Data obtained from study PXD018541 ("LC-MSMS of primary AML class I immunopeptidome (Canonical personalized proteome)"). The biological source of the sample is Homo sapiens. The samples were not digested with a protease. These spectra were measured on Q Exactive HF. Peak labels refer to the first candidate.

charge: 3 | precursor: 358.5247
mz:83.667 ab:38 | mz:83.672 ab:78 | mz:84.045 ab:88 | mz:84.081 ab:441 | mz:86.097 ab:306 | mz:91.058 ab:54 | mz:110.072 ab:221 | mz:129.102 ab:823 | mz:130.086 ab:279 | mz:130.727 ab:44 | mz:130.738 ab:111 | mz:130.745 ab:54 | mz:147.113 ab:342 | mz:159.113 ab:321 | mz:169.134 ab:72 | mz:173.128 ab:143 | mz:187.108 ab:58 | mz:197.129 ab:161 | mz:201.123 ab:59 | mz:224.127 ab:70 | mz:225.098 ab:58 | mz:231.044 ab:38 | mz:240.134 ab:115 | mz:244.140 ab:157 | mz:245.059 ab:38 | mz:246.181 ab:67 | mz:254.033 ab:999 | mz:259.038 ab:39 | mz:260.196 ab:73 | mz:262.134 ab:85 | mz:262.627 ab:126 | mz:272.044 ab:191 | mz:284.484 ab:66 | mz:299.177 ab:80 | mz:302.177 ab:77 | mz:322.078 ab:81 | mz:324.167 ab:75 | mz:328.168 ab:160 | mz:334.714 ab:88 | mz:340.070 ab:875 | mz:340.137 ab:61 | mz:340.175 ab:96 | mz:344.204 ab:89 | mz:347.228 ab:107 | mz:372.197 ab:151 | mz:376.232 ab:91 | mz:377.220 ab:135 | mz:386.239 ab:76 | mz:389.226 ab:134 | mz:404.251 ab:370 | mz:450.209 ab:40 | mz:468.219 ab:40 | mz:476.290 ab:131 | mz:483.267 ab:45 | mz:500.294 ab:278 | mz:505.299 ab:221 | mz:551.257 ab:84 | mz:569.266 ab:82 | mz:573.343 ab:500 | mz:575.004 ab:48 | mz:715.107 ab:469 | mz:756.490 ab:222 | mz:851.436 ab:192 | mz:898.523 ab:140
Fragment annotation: 147.113 is y1 +K, 260.196 is y2 +L, 347.228 is y3 +S, 404.251 is y4 +G, 505.299 is y5 +T, 187.108 is b2 +SV, 324.167 is b3 +H, 468.219 is b5 +SG, 569.266 is b6 +T, 129.102 is y1-H2O, 130.086 is y1-NH3, 386.239 is y4-H2O, 450.209 is b5-H2O, 551.257 is b6-H2O, 159.113 is a2, 84.081 is imm(K-NH3), 86.097 is imm(L/I), 110.072 is imm(H)
Suggested sequence: SVHSGTTGSLK - 99%
Theoretical neutral mass: 1072.5513 Da
Bonds covered: 8 of 10
From protein: Serine/threonine/tyrosine-interacting protein (STYX, Q8WUJ0)
Location: 193-203
Species: Homo sapiens
Observed mass: 1072.552 Da